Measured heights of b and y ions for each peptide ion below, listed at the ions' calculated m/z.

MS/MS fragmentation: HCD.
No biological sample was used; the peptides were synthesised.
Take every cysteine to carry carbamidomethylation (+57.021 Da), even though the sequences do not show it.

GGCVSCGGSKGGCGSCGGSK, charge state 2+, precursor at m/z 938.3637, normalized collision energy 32
147.113[13.0] [y1]
234.145[13.0] [y2]
275.081[100.0] [b3]
291.166[14.0] [y3]
348.188[30.0] [y4]
374.149[13.0] [b4]
461.181[20.0] [b5]
508.218[26.0] [y5]
595.250[18.0] [y6]
628.261[10.0] [y14(2+)]
652.272[24.0] [y7]
708.277[35.0] [y15(2+)]
751.793[68.0] [y16(2+)]
801.327[27.0] [y17(2+)]
812.303[11.0] [y8]
869.324[29.0] [y9]
881.342[13.0] [y18(2+)]
926.345[93.0] [y10]
950.382[9.0] [b10]
1007.403[11.0] [b11]
1054.440[27.0] [y11]
1141.472[24.0] [y12]
1198.494[22.0] [y13]
1224.455[6.0] [b13]
1255.515[67.0] [y14]
1415.546[44.0] [y15]
1502.578[74.0] [y16]

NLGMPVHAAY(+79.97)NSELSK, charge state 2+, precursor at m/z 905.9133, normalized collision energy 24
147.113[4.0] [y1]
228.134[14.0] [b2]
234.145[22.0] [y2]
285.156[39.0] [b3]
347.229[12.0] [y3]
416.196[12.0] [b4]
600.258[7.0] [y10(2+)]
612.317[6.0] [b6]
698.319[100.0] [y12(2+)]
732.802[4.0] [b13(2+)]
749.376[15.0] [b7]
763.839[7.0] [y13(2+)]
792.350[51.0] [y14(2+)]
820.413[4.0] [b8]
848.892[21.0] [y15(2+)]
920.376[5.0] [y7]
991.413[7.0] [y8]
1062.450[21.0] [y9]
1199.509[22.0] [y10]
1395.630[44.0] [y12]
1464.598[5.0] [b13]
1577.682[5.0] [b14]

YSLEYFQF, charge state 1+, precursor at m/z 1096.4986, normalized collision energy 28
251.103[9.0] [b2]
294.145[42.0] [y2]
364.187[12.0] [b3]
441.213[23.0] [y3]
493.229[100.0] [b4]
604.277[25.0] [y4]
656.293[31.0] [b5]
803.361[19.0] [b6]
931.420[12.0] [b7]

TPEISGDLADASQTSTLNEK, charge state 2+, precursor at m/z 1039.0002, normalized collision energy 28
147.113[6.0] [y1]
199.108[27.0] [b2]
276.155[10.0] [y2]
328.150[100.0] [b3]
390.198[33.0] [y3]
441.234[59.0] [b4]
503.282[20.0] [y4]
528.266[33.0] [b5]
585.288[8.0] [b6]
604.330[26.0] [y5]
691.362[29.0] [y6]
700.315[46.0] [b7]
792.410[32.0] [y7]
813.399[28.0] [b8]
875.429[6.0] [y17(2+)]
884.436[24.0] [b9]
920.468[19.0] [y8]
939.950[2.0] [y18(2+)]
988.476[30.0] [y19(2+)]
999.463[33.0] [b10]
1007.500[47.0] [y9]
1070.500[10.0] [b11]
1078.537[51.0] [y10]
1157.532[4.0] [b12]
1193.564[66.0] [y11]
1264.602[69.0] [y12]
1285.591[6.0] [b13]
1377.686[27.0] [y13]
1492.713[10.0] [y14]
1549.734[34.0] [y15]
1636.766[43.0] [y16]
1749.850[4.0] [y17]

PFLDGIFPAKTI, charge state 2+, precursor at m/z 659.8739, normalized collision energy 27
132.102[5.0] [y1]
233.150[36.0] [y2]
245.128[100.0] [b2]
358.213[34.0] [b3]
361.245[22.0] [y3]
432.282[4.0] [y4]
473.239[55.0] [b4]
529.334[94.0] [y5]
530.261[22.0] [b5]
594.327[37.0] [b11(2+)]
611.348[3.0] [y11(2+)]
643.345[47.0] [b6]
676.403[64.0] [y6]
789.487[6.0] [y7]
790.413[54.0] [b7]
846.508[32.0] [y8]
887.466[5.0] [b8]
958.503[33.0] [b9]
961.535[51.0] [y9]
1074.619[68.0] [y10]
1086.598[22.0] [b10]
1187.646[2.0] [b11]
1221.688[27.0] [y11]

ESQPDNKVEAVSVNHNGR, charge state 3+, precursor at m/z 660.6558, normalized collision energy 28
242.125[3.0] [y4(2+)]
299.146[3.0] [y5(2+)]
345.140[6.0] [b3]
346.183[4.0] [y3]
348.680[3.0] [y6(2+)]
392.196[11.0] [y7(2+)]
441.731[5.0] [y8(2+)]
477.249[7.0] [y9(2+)]
483.242[6.0] [y4]
514.238[2.0] [b9(2+)]
541.771[3.0] [y10(2+)]
549.757[5.0] [b10(2+)]
591.305[3.0] [y11(2+)]
597.285[19.0] [y5]
642.807[2.0] [b12(2+)]
696.354[9.0] [y6]
712.374[7.0] [y13(2+)]
769.887[3.0] [y14(2+)]
783.386[29.0] [y7]
818.414[100.0] [y15(2+)]
874.914[2.0] [b16(2+)]
882.454[8.0] [y8]
898.427[2.0] [b8]
925.959[1.0] [y17(2+)]
953.491[5.0] [y9]
1027.469[2.0] [b9]
1082.534[5.0] [y10]
1098.506[7.0] [b10]
1181.602[2.0] [y11]

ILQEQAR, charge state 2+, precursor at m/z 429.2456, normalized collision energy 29
175.119[5.0] [y1]
227.175[17.0] [b2]
246.156[5.0] [y2]
316.162[5.0] [y5(2+)]
355.234[2.0] [b3]
372.704[8.0] [y6(2+)]
374.215[10.0] [y3]
503.257[34.0] [y4]
631.316[100.0] [y5]
744.400[31.0] [y6]

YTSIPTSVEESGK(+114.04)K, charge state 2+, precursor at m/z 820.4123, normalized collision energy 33
265.118[17.0] [b2]
352.150[11.0] [b3]
389.251[6.0] [y2]
446.272[10.0] [y3]
533.304[19.0] [y4]
588.299[20.0] [y10(2+)]
644.841[2.0] [y11(2+)]
662.347[11.0] [y5]
663.335[1.0] [b6]
791.389[15.0] [y6]
890.458[7.0] [y7]
977.490[14.0] [y8]
978.478[3.0] [b9]
1078.537[10.0] [y9]
1175.590[100.0] [y10]
1288.674[2.0] [y11]
1375.706[4.0] [y12]

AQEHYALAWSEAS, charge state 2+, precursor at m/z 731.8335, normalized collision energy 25
106.050[8.0] [y1]
177.087[34.0] [y2]
200.103[4.0] [b2]
306.130[11.0] [y3]
329.146[2.0] [b3]
393.162[22.0] [y4]
407.198[2.0] [b7(2+)]
442.717[8.0] [b8(2+)]
466.204[4.0] [b4]
535.756[46.0] [b9(2+)]
579.272[28.0] [b10(2+)]
629.268[11.0] [b5]
643.794[20.0] [b11(2+)]
650.278[4.0] [y6]
679.312[14.0] [b12(2+)]
700.305[19.0] [b6]
763.362[1.0] [y7]
813.389[43.0] [b7]
884.426[100.0] [b8]
1070.505[61.0] [b9]
1157.537[16.0] [b10]
1286.580[15.0] [b11]

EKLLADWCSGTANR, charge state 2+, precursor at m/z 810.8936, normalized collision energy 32
175.119[10.0] [y1]
258.145[25.0] [b2]
289.162[3.0] [y2]
360.199[5.0] [y3]
371.229[56.0] [b3]
461.247[3.0] [y4]
484.313[12.0] [b4]
518.268[11.0] [y5]
555.350[6.0] [b5]
605.300[19.0] [y6]
625.783[2.0] [y11(2+)]
670.377[5.0] [b6]
746.372[8.0] [y13(2+)]
765.331[35.0] [y7]
856.456[1.0] [b7]
951.410[73.0] [y8]
1066.437[64.0] [y9]
1137.474[100.0] [y10]
1250.558[64.0] [y11]
1363.642[44.0] [y12]

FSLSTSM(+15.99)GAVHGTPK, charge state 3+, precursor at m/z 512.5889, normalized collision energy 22
147.113[1.0] [y1]
235.108[34.0] [b2]
244.166[5.0] [y2]
348.192[3.0] [b3]
402.235[4.0] [y4]
435.224[7.0] [b4]
457.232[2.0] [y9(2+)]
500.748[17.0] [y10(2+)]
539.294[4.0] [y5]
551.271[30.0] [y11(2+)]
594.788[95.0] [y12(2+)]
638.362[2.0] [y6]
646.801[5.0] [b13(2+)]
651.330[100.0] [y13(2+)]
694.846[51.0] [y14(2+)]
766.421[4.0] [y8]

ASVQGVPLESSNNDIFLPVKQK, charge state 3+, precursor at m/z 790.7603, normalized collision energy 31
147.113[3.0] [y1]
159.076[8.0] [b2]
258.145[14.0] [b3]
275.171[21.0] [y2]
300.197[1.0] [y5(2+)]
403.266[21.0] [y3]
443.225[10.0] [b5]
486.816[1.0] [y8(2+)]
502.335[3.0] [y4]
542.293[5.0] [b6]
599.388[96.0] [y5]
701.888[2.0] [y12(2+)]
712.472[21.0] [y6]
745.404[5.0] [y13(2+)]
809.925[10.0] [y14(2+)]
859.540[20.0] [y7]
866.467[5.0] [y15(2+)]
914.994[100.0] [y16(2+)]
964.528[4.0] [y17(2+)]
972.624[10.0] [y8]
993.039[10.0] [y18(2+)]
1048.555[8.0] [b20(2+)]
1057.068[2.0] [y19(2+)]
1087.651[5.0] [y9]
1201.694[5.0] [y10]
1315.737[5.0] [y11]
1402.769[5.0] [y12]
1489.801[9.0] [y13]
1618.844[5.0] [y14]
1828.980[3.0] [y16]